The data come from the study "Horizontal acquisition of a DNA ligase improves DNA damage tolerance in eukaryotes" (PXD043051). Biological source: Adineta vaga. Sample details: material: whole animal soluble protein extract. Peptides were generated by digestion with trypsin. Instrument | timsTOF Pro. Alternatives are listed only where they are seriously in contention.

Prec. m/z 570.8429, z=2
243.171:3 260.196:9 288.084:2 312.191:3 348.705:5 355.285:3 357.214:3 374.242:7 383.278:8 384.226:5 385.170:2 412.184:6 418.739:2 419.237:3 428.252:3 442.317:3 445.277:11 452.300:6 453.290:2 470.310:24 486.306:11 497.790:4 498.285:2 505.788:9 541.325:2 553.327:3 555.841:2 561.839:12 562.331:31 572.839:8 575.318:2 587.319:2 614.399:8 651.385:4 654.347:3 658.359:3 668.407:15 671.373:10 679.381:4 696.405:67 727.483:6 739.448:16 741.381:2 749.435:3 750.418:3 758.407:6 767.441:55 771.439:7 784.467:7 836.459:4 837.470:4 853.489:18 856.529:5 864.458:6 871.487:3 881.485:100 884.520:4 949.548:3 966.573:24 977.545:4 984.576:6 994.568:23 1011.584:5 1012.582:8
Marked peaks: 260.196 (y2), 374.242 (y3), 445.277 (y4), 671.373 (y6), 758.407 (y7), 871.487 (y8), 984.576 (y9), 383.278 (b3), 470.310 (b4), 696.405 (b6), 348.705 (b6++), 767.441 (b7), 384.226 (b7++), 881.485 (b8), 994.568 (b9), 497.790 (b9++), 243.171 (y2-NH3), 357.214 (y3-NH3), 428.252 (y4-NH3), 654.347 (y6-NH3), 741.381 (y7-NH3), 853.489 (y8-H2O), 966.573 (y9-H2O), 452.300 (b4-H2O), 679.381 (b6-NH3), 749.435 (b7-H2O), 750.418 (b7-NH3), 864.458 (b8-NH3), 977.545 (b9-NH3), 355.285 (a3), 442.317 (a4), 668.407 (a6), 739.448 (a7), 561.839 (parent-H2O++), 562.331 (parent-NH3++), 385.170 (int. SPEA), 412.184 (int. PEAN)
Plausible peptides:
* RLISPEANIK (possible)
* RLISPEANLK (possible)
Mass alone cannot separate the I and L versions.